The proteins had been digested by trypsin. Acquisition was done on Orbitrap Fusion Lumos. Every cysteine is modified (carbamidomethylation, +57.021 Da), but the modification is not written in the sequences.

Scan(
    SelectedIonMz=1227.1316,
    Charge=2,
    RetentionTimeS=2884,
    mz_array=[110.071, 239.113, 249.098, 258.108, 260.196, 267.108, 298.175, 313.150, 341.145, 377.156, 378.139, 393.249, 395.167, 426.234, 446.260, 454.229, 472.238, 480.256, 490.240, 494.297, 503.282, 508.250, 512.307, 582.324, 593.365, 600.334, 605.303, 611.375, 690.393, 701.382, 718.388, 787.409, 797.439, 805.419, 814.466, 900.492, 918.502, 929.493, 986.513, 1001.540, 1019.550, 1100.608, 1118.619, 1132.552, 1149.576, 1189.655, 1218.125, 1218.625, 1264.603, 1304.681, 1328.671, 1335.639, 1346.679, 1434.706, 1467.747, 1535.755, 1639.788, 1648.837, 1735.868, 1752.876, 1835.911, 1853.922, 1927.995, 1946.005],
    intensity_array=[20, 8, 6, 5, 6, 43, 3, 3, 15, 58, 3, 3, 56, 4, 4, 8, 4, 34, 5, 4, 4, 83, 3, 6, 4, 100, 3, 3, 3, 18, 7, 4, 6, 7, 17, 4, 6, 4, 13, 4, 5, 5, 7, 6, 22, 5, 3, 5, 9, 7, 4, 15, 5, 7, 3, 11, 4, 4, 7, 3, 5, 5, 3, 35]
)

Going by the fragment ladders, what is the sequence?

The neutral mass calculated from the precursor m/z 1227.1316 and charge 2+ is 2452.249 Da.

In the y series, reading runs from the C-terminus and begins at water plus a proton (19.018):
y2 260.196: +241.178 = a gap (could be K + L/I, in either order)
y ion 446.260: +186.064 = a gap (could be W, or A + D, or E + G, in either order)
y ion 503.282: +57.022 = G
y ion 600.334: +97.052 = P
y ion 701.382: +101.048 = T
y ion 814.466: +113.084 = L/I
y ion 929.493: +115.027 = D
y ion 986.513: +57.020 = G
y ion 1149.576: +163.063 = Y
y ion 1264.603: +115.027 = D
y ion 1335.639: +71.036 = A
y ion 1434.706: +99.067 = V
y ion 1535.755: +101.049 = T
y ion 1648.837: +113.082 = L/I
y ion 1735.868: +87.031 = S
y ion 1946.005: +210.137 = a gap (could be L/I + P, in either order)
Taking the last y ion from MH+ leaves 507.25 = a gap (residues unknown)

With a proton (1.007) as the starting point, the b ladder from the N-terminus reads:
b2 267.108: +266.101 = a gap (could be E + H, in either order)
b3 395.167: +128.059 = Q
b4 508.250: +113.083 = L/I
b5 605.303: +97.053 = P
b6 718.388: +113.085 = L/I
b7 805.419: +87.031 = S
b8 918.502: +113.083 = L/I
b9 1019.550: +101.048 = T
b10 1118.619: +99.069 = V
b11 1189.655: +71.036 = A
b12 1304.681: +115.026 = D
b13 1467.747: +163.066 = Y
b15 1639.788: +172.041 = a gap (could be D + G, in either order)
b16 1752.876: +113.088 = L/I
b17 1853.922: +101.046 = T

That gives <gap 266.101>QLPLSLTVADYGDLTPG<gap 186.064><gap 241.178>; these steps do not settle the rest. Each L may be isoleucine.

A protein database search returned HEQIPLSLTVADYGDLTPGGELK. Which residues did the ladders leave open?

The gap of 266.101 is HE, calculated 266.102.
The gap of 186.064 is GE, calculated 186.064.
The gap of 241.178 is LK, calculated 241.179.
Calculated mass 2452.249 Da; observed 2452.249 Da.

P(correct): 99%
Assigned peaks:
| m/z | ion |
|---|---|
| 260.196 | y2 |
| 446.260 | y4 |
| 503.282 | y5 |
| 600.334 | y6 |
| 701.382 | y7 |
| 814.466 | y8 |
| 929.493 | y9 |
| 986.513 | y10 |
| 1149.576 | y11 |
| 1264.603 | y12 |
| 1335.639 | y13 |
| 1434.706 | y14 |
| 1535.755 | y15 |
| 1648.837 | y16 |
| 1735.868 | y17 |
| 1946.005 | y19 |
| 267.108 | b2 |
| 395.167 | b3 |
| 508.250 | b4 |
| 605.303 | b5 |
| 718.388 | b6 |
| 805.419 | b7 |
| 918.502 | b8 |
| 1019.550 | b9 |
| 1118.619 | b10 |
| 1189.655 | b11 |
| 1304.681 | b12 |
| 1467.747 | b13 |
| 1639.788 | b15 |
| 1752.876 | b16 |
| 1853.922 | b17 |
| 582.324 | y6-18 |
| 797.439 | y8-17 |
| 1132.552 | y11-17 |
| 1927.995 | y19-18 |
| 249.098 | b2-18 |
| 377.156 | b3-18 |
| 378.139 | b3-17 |
| 490.240 | b4-18 |
| 787.409 | b7-18 |
| 900.492 | b8-18 |
| 1001.540 | b9-18 |
| 1100.608 | b10-18 |
| 1835.911 | b17-18 |
| 239.113 | a2 |
| 480.256 | a4 |
| 690.393 | a6 |
| 1218.125 | prec-18^2 |
| 1218.625 | prec-17^2 |
| 258.108 | internal EQ |
| 298.175 | internal PLS |
| 313.150 | internal TPGG |
| 341.145 | internal PGGE |
| 454.229 | internal PGGEL |
| 512.307 | internal PLSLT |
| 611.375 | internal PLSLTV |
| 110.071 | imm. H |